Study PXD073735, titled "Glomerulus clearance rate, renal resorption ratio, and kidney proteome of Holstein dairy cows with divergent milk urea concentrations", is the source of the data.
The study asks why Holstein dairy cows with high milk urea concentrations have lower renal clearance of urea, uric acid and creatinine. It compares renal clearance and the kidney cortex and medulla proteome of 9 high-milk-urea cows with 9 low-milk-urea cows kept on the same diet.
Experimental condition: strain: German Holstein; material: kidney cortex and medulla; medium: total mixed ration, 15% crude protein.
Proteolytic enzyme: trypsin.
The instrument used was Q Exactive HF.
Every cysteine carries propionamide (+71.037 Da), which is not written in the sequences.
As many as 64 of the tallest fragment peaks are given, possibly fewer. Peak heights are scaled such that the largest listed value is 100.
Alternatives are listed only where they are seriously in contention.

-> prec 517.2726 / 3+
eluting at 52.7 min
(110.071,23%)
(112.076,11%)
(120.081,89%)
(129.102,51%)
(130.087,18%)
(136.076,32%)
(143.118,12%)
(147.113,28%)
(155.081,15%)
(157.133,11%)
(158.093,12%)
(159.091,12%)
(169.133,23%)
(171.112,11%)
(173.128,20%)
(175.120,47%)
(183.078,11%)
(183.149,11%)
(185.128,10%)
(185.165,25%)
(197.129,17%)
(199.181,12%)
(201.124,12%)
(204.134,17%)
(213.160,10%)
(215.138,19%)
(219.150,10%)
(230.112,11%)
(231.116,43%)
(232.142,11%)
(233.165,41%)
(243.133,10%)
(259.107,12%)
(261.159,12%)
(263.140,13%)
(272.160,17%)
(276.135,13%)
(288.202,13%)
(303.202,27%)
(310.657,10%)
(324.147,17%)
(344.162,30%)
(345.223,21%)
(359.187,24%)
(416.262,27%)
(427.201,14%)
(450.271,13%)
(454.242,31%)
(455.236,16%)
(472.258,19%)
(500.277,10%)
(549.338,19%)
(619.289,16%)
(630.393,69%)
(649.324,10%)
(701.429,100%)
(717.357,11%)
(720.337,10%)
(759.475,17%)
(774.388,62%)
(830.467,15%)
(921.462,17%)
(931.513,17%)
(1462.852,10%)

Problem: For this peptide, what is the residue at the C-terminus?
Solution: R, that is, arginine.

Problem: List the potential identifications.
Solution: QFPVM[+15.9949]TEAITQIR
Match confidence: 99%

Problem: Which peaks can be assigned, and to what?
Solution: immonium F 120.081, y1-NH3 158.093, y1 175.120, b2-NH3 259.107, b2 276.135, y2 288.202, int. PVM[+15.9949] 344.162, y3 416.262, b4-H2O 454.242, b4-NH3 455.236, b4 472.258, y4-NH3 500.277, b5 619.289, y5 630.393, y6 701.429, b6 720.337, y7 830.467, y8 931.513

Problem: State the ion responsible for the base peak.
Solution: The peak at m/z 701.429 comes from y6, that is, the last 6 residues (AITQIR), charge 1+.

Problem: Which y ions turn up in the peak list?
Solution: y1, y2, y3, y5, y6, y7 and y8.

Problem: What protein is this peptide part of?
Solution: Acyl-CoA dehydrogenase family member 10 (LOC511425, A0AAA9TJ26), residues 200 to 212.